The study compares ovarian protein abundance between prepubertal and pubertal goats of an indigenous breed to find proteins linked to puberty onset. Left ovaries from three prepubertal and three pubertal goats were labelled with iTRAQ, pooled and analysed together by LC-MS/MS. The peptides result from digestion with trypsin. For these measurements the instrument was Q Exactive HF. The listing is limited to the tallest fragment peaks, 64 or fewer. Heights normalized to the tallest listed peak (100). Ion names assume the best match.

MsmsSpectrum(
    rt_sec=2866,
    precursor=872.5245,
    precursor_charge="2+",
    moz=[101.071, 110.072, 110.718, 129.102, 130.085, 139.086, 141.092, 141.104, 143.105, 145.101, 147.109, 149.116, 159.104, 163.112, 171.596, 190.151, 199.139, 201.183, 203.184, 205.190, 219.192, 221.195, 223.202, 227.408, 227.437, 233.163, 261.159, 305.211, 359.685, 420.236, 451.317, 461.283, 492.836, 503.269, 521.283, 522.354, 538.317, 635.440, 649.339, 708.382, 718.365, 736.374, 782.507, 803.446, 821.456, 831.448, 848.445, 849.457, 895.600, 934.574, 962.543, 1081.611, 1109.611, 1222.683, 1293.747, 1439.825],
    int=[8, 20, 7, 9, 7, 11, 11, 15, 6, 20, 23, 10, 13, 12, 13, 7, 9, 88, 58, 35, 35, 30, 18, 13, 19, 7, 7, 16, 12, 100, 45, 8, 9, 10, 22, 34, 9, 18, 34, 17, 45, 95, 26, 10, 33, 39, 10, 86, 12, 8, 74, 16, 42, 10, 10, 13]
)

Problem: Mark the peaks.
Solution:
ion	m/z
y1	451.317
y2	522.354
y3	635.440
y4	782.507
y5	895.600
b1	420.236
b2	521.283
b3	649.339
b4	736.374
b5	849.457
b6	962.543
b7	1109.611
b8	1222.683
b9	1293.747
b2-H2O	503.269
b4-H2O	718.365
b5-H2O	831.448
a4	708.382
a7	1081.611
IF-CO internal	233.163
IF internal	261.159
imm Q	101.071
intact tag	305.211

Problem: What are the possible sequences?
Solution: (itraq8)-DTQSIIFLAK(itraq8), very high

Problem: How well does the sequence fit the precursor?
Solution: Theoretical m/z 872.5269; mass error -2.7 ppm.

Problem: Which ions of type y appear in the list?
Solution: y1, y2, y3, y4 and y5.